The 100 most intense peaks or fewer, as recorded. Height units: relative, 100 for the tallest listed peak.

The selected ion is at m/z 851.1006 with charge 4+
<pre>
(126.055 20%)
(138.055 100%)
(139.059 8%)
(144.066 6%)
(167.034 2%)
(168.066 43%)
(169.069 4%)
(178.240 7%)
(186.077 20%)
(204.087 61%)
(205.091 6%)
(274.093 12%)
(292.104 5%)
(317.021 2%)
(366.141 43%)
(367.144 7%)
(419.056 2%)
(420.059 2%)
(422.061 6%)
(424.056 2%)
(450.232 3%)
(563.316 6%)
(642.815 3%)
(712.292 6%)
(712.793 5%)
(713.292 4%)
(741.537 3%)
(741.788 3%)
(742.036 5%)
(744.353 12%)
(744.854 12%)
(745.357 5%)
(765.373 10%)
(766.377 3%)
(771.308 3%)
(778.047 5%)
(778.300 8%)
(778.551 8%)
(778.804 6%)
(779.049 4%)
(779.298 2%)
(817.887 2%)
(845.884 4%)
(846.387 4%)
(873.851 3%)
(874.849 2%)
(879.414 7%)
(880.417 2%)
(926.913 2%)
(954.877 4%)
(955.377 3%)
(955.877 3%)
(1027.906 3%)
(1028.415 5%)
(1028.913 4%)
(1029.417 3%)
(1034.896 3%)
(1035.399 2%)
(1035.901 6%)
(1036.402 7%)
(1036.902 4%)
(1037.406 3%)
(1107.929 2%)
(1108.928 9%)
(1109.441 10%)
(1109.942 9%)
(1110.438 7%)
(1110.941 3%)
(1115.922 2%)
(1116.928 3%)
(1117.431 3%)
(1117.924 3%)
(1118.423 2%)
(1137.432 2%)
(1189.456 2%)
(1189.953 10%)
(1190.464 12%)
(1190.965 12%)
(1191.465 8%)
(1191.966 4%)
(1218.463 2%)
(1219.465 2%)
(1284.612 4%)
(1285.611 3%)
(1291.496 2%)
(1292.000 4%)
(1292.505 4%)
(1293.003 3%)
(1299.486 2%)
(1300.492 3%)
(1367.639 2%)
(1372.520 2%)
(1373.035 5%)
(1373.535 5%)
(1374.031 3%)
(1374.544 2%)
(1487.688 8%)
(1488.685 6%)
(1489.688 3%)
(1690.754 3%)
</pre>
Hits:
#1 YKNNSDISSTR, glycosylated (about 2117 Da of glycan, composition uncertain): probable, 90%
Measured neutral mass: 3400.373 Da
Annotated peaks: y4 450.232 | y5 563.316 | y7 765.373 | y8 879.414 | HexNAc fragment 138.055 | HexNAc fragment 144.066 | HexNAc-2H2O 168.066 | HexNAc-H2O 186.077 | HexNAc 204.087 | NeuAc-H2O 274.093 | NeuAc 292.104 | HexHexNAc 366.141 | Y0 2+ 642.815 | Y1 2+ 744.353 | Y2 2+ 845.884 | Y3 2+ 926.913 | Y0 1284.612 | Y1 1487.688 | HexNAc fragment iso1 139.059 | HexNAc-2H2O iso1 169.069 | HexNAc iso1 205.091 | HexHexNAc iso1 367.144 | Y1 2+ iso1 744.854 | Y1 2+ iso2 745.357 | y7 iso1 766.377 | Y2 2+ iso1 846.387 | y8 iso1 880.417 | Y0 iso1 1285.611 | Y1 iso1 1488.685 | Y1 iso2 1489.688

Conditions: In terms of species, the sample is from Homo sapiens. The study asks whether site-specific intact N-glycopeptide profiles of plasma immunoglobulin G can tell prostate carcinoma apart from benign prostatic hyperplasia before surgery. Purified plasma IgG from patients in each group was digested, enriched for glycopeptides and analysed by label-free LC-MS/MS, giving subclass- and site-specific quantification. Recorded for this sample: material: blood plasma, purified IgG; clinical group: benign prostatic hyperplasia; extract: HILIC N-glycopeptide enrichment. Cleavage enzyme: trypsin. The peptide ions were fragmented by HCD; the mass spectrometer was Orbitrap Fusion Lumos.